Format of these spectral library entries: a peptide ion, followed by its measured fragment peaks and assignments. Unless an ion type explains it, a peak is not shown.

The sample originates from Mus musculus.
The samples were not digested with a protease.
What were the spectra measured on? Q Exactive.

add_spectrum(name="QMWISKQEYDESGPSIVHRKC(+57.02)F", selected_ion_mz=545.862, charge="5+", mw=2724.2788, masses=[102.06,104.05,110.07,120.08,136.08,159.09,167.08,173.13,185.09,201.12,217.08,232.11,242.09,245.08,260.11,279.10,326.12,428.17,429.16,446.18,541.26,542.24,610.31,747.37,846.44,959.53,1013.48,1031.49,1046.56,1125.60,1143.61,1200.63,1269.64,1287.66,1291.57,1398.69,1416.70,1531.73], heights=[18.1,5.8,6.3,15.5,25.6,23.5,11.0,6.0,5.7,5.5,3.7,5.7,4.7,6.0,5.6,3.7,5.1,3.9,11.2,7.1,5.5,4.6,8.5,24.5,27.2,15.4,5.3,5.0,37.2,6.2,100.0,53.2,5.7,48.4,19.8,12.2,8.6,5.0], ann=["Imm-E","Imm-M","Imm-H","Imm-F","Imm-Y","Imm-W","PS-H2O internal","IS-CO internal","PS internal","IS internal","ES internal","a2","b2-H2O","DE internal","b2","YD internal","y2","b3-H2O","b3-NH3","b3","b4-H2O","b4-NH3","y4","y5","y6","y7","b8-H2O","b8","y8","y9-H2O","y9","y10","y11-H2O","y11","b10-H2O","y12-H2O","y12","y13"])
Assignment confidence: 99%

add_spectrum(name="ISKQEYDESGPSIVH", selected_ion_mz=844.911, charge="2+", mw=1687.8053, masses=[101.07,110.07,136.08,156.08,173.13,185.09,201.12,216.13,237.13,255.14,258.11,329.22,439.27,457.28,552.31,586.32,609.33,696.36,749.38,807.40,825.40,864.41,940.43,1103.49,1214.52,1232.54,1321.58,1342.59,1343.57,1360.60,1434.66,1488.69,1533.73,1557.71,1575.72], heights=[6.0,36.4,11.0,100.0,5.1,4.9,8.0,27.7,5.1,37.1,7.3,7.9,8.4,23.0,8.7,11.3,17.9,15.6,7.2,7.4,19.0,9.5,25.5,39.1,11.0,40.2,4.9,5.6,27.6,12.1,8.9,35.1,21.0,8.8,33.6], ann=["Imm-Q","Imm-H","Imm-Y","y1","a2","PS internal","b2","SK internal","y2-H2O","y2","QE internal","b3","b4-H2O","b4","y5","b5","y6","y7","b6","y8-H2O","y8","b7","y9","y10","y11-H2O","y11","b12","y12-H2O","y12-NH3","y12","b13","y13","b14","y14-H2O","y14"])
Assignment confidence: 99%

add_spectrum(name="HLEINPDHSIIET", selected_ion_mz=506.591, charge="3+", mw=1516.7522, masses=[102.06,110.07,120.07,173.13,201.12,213.09,223.15,228.13,231.10,251.15,362.18,380.19,493.28,607.32,819.40,1007.47,1025.46,1043.48,1128.58,1138.56,1156.57,1269.66], heights=[39.4,67.1,62.8,7.5,16.7,35.3,24.7,38.2,24.4,34.0,10.8,13.0,9.5,16.0,23.4,13.7,100.0,93.4,17.7,52.7,21.0,16.7], ann=["y1-H2O","Imm-H","y1","SI-CO internal","SI internal","PD internal","a2","IN internal","y2-H2O","b2","b3-H2O","b3","b4","b5","b7","y9-H2O","b9-H2O","b9","a10","y10","b10","b11"])
Assignment confidence: 99%

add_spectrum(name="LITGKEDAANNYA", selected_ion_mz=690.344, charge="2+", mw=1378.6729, masses=[102.06,136.08,199.18,227.17,253.12,350.14,828.44,899.48,995.51,1013.52,1110.54,1127.56,1136.47,1153.51,1290.62], heights=[7.8,87.1,100.0,40.5,19.4,11.6,9.7,11.0,7.1,21.3,9.7,42.2,23.4,22.1,10.8], ann=["Imm-E","Imm-Y","a2","b2","y2","y3-NH3","b8","b9","b10-H2O","b10","b11-NH3","b11","y11-NH3","y11","b12"])
Assignment confidence: 99%